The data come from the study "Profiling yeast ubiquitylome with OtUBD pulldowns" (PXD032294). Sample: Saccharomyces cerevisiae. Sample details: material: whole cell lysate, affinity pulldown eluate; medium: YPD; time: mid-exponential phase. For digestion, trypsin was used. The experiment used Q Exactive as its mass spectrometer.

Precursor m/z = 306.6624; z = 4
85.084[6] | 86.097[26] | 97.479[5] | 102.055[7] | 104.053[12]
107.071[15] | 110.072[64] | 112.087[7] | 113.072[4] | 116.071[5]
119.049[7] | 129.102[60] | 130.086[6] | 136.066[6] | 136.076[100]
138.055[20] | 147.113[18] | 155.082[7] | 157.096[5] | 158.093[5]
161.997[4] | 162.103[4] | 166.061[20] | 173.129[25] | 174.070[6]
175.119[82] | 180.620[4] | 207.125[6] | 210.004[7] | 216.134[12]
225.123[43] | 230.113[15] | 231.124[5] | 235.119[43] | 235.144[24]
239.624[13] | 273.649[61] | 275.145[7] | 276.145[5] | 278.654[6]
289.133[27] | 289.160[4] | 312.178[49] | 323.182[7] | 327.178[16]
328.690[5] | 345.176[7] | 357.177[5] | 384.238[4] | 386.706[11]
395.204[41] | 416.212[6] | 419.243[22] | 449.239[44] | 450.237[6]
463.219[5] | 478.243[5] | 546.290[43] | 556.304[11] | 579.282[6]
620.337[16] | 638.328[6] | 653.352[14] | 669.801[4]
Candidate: SKEAYVPHHR 99%
Chemical formula: C54H82N18O15 | Error: -0.2 ppm | Bond coverage: 8 of 9 | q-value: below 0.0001 | Protein match: Serine/threonine-protein kinase HAL5 (HAL5, P38970) | Protein positions: 146-155 | Precursor neutral mass: 1222.620 Da | Order taken from the database: S1-K2
Marked peaks: 136.076 immonium Y, 175.119 y1, 110.072 immonium H, 273.649 y4++, 312.178 y2, 449.239 y3, 235.119 internal-PH, 546.290 y4, 225.123 y3++, 216.134 b2, 323.182 y5++, 102.055 immonium E, 345.176 b3, 112.087 immonium R-NH3, 579.282 b5, 207.125 internal-PH-CO, 416.212 b4, 463.219 internal-EAYV, 158.093 y1-NH3